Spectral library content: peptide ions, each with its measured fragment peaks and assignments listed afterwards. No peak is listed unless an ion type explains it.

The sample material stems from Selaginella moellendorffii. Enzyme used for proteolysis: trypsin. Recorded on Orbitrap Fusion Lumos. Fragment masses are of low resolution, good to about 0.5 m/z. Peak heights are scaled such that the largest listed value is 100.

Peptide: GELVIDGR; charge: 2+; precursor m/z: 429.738
672.57		41 "y6"
560.45		23 "y5 isotope"
559.46		60 "y5"
512.46		24 "b5"
461.27		28 "y4 isotope"
460.38		100 "y4"
420.61		91 "parent-H2O++"
400.33		18 "b4 isotope"
399.34		69 "b4"
347.24		22 "y3"
300.28		24 "b3"
232.21		18 "y2"
187.21		9 "b2"
ID confidence: very strong